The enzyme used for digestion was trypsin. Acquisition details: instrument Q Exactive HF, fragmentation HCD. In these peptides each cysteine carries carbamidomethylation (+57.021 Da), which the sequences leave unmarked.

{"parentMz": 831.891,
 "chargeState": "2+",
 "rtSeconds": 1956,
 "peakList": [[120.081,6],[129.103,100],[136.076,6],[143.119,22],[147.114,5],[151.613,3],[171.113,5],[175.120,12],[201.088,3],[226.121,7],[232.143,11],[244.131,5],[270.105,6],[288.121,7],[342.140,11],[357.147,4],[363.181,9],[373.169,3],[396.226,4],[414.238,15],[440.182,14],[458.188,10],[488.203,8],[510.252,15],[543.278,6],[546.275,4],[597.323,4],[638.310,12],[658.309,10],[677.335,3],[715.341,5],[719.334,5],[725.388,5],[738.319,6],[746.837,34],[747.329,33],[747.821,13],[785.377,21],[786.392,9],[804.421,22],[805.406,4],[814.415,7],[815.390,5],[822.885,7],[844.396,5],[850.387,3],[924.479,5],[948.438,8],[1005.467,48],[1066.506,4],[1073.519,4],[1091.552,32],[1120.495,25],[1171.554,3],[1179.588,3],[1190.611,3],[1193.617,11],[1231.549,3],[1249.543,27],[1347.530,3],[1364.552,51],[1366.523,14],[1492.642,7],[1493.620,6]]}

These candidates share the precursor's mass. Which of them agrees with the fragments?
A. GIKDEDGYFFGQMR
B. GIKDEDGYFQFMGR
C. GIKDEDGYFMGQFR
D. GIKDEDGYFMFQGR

Candidate B: GIKDEDGYFQFMGR.

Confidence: 99%
Peak identities: 175.120 is y1, 232.143 is y2, 363.181 is y3, 510.252 is y4, 638.310 is y5, 785.377 is y6, 948.438 is y7, 1005.467 is y8, 1120.495 is y9, 1249.543 is y10, 1364.552 is y11, 1492.642 is y12, 746.837 is y12 2+, 171.113 is b2, 414.238 is b4, 543.278 is b5, 658.309 is b6, 715.341 is b7, 1231.549 is y10-H2O, 1347.530 is y11-NH3, 738.319 is y12-NH3 2+, 396.226 is b4-H2O, 143.119 is a2, 822.885 is precursor-H2O 2+, 244.131 is internal-KD, 488.203 is internal-KDED, 120.081 is imm F, 136.076 is imm Y